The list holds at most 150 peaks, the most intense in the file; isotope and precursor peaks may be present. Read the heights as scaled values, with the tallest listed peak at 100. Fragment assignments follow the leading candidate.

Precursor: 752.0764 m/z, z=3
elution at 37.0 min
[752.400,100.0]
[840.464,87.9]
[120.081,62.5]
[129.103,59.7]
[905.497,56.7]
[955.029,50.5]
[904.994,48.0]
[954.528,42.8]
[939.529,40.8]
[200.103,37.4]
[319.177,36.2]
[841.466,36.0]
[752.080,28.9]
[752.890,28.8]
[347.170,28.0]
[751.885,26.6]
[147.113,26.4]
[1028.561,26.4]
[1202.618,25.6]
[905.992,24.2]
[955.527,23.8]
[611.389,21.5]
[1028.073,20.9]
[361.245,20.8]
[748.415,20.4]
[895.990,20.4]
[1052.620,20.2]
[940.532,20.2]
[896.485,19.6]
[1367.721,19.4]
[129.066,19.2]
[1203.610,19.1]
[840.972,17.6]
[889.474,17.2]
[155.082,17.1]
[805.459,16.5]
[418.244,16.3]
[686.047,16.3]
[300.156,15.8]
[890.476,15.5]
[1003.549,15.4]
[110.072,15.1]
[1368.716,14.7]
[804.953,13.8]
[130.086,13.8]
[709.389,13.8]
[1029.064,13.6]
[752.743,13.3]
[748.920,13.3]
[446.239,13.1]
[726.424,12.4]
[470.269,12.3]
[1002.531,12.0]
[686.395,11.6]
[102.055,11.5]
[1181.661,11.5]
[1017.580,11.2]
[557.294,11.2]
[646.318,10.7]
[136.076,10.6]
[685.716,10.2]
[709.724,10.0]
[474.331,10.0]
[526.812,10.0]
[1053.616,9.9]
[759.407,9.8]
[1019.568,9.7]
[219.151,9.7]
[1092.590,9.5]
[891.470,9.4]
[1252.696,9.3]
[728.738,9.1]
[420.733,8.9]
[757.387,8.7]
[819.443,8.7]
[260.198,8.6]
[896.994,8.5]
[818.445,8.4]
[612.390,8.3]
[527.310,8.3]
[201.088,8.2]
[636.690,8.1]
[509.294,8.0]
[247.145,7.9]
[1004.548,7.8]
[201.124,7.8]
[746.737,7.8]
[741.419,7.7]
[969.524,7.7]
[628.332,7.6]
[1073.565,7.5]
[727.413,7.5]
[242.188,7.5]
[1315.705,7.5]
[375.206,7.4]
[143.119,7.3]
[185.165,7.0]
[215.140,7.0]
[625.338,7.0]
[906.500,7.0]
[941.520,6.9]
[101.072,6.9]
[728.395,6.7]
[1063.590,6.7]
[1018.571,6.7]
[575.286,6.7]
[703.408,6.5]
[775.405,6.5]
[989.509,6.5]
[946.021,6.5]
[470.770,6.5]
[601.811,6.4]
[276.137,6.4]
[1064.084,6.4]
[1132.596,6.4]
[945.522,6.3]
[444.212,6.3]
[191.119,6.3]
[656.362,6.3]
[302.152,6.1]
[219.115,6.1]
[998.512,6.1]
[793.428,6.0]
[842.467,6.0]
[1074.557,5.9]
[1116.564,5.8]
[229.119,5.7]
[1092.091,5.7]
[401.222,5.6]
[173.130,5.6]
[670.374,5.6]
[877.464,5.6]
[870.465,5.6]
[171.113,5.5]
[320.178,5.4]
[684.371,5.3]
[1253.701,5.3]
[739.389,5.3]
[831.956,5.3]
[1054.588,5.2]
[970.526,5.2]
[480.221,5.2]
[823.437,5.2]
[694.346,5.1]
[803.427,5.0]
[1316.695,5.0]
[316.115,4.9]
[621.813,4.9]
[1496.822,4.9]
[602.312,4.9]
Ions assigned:
| m/z | ion |
|---|---|
| 147.113 | y1 +K |
| 260.198 | y2 +L |
| 361.245 | y3 +T |
| 474.331 | y4 +I |
| 611.389 | y5 +H |
| 726.424 | y6 +D |
| 840.464 | y7 +N |
| 420.733 | y7(2+) |
| 939.529 | y8 +V |
| 470.269 | y8(2+) |
| 1052.620 | y9 +L |
| 526.812 | y9(2+) |
| 1181.661 | y10 +E |
| 1252.696 | y11 +A |
| 1367.721 | y12 +D |
| 684.371 | y12(2+) |
| 748.415 | y13(2+) +K |
| 804.953 | y14(2+) +L |
| 904.994 | y16(2+) +EA |
| 954.528 | y17(2+) +V |
| 1028.073 | y18(2+) +F |
| 685.716 | y18(3+) |
| 1063.590 | y19(2+) +A |
| 1092.091 | y20(2+) +G |
| 728.395 | y20(3+) |
| 129.066 | b2 +AG |
| 200.103 | b3 +A |
| 347.170 | b4 +F |
| 446.239 | b5 +V |
| 575.286 | b6 +E |
| 646.318 | b7 +A |
| 759.407 | b8 +L |
| 1002.531 | b10 +KD |
| 1073.565 | b11 +A |
| 1202.618 | b12 +E |
| 601.811 | b12(2+) |
| 1315.705 | b13 +L |
| 129.103 | y1-H2O |
| 130.086 | y1-NH3 |
| 242.188 | y2-H2O |
| 709.389 | y6-NH3 |
| 823.437 | y7-NH3 |
| 831.956 | y15-NH3(2+) |
| 895.990 | y16-H2O(2+) |
| 945.522 | y17-H2O(2+) |
| 1054.588 | y19-H2O(2+) |
| 870.465 | b9-NH3 |
| 989.509 | b19-NH3(2+) |
| 101.072 | a2 |
| 319.177 | a4 |
| 418.244 | a5 |
| 752.080 | precursor(3+) |
| 191.119 | AF-CO internal |
| 201.088 | EA internal |
| 201.124 | VE-CO internal |
| 215.140 | IT internal |
| 219.115 | AF internal |
| 219.151 | FV-CO internal |
| 229.119 | VE internal |
| 247.145 | FV internal |
| 276.137 | GAF internal |
| 300.156 | VEA internal |
| 316.115 | DAE internal |
| 375.206 | GAFV internal |
| 444.212 | KDAE internal |
| 480.221 | NDHI internal |
| 102.055 | immonium E |
| 110.072 | immonium H |
| 120.081 | immonium F |
| 320.178 | a4 iso1 |
| 470.770 | y8(2+) iso1 |
| 527.310 | y9(2+) iso1 |
| 602.312 | b12(2+) iso1 |
| 612.390 | y5 iso1 |
| 686.047 | y18(3+) iso1 |
| 748.920 | y13(2+) iso1 |
| 805.459 | y14(2+) iso1 |
| 841.466 | y7 iso1 |
| 842.467 | y7 iso2 |
| 896.485 | y16-H2O(2+) iso1 |
| 896.994 | y16-H2O(2+) iso2 |
| 905.497 | y16(2+) iso1 |
| 905.992 | y16(2+) iso2 |
| 906.500 | y16(2+) iso3 |
| 940.532 | y8 iso1 |
| 946.021 | y17-H2O(2+) iso1 |
| 955.029 | y17(2+) iso1 |
| 955.527 | y17(2+) iso2 |
| 1053.616 | y9 iso1 |
| 1064.084 | y19(2+) iso1 |
| 1092.590 | y20(2+) iso1 |
| 1253.701 | y11 iso1 |
| 1368.716 | y12 iso1 |
Peptide: AGAFVEALKDAELVNDHITLK
Chance of being right: 99%
Theoretical neutral mass: 2253.2005 Da; Mass error: +3.0 ppm; Share of listed intensity explained: 70%; Cleavages seen: 20 of 20; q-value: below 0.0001; Taxon: Methanococcus maripaludis; Neutral mass: 2253.207 Da; Stretches of unproven order: none

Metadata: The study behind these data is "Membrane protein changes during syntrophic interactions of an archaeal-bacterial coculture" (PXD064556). Species listed for the study: Nitratidesulfovibrio vulgaris str. Hildenborough and Methanococcus maripaludis S2. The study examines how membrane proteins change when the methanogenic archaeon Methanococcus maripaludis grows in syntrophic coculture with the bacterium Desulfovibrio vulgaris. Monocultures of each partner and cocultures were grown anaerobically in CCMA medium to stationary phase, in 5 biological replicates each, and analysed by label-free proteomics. Sample conditions: treatment: monoculture; material: whole cells; medium: CCMA medium, anaerobic, 37 °C; time: stationary phase. Protease: trypsin. Instrument: Orbitrap Exploris 480; fragmentation: HCD.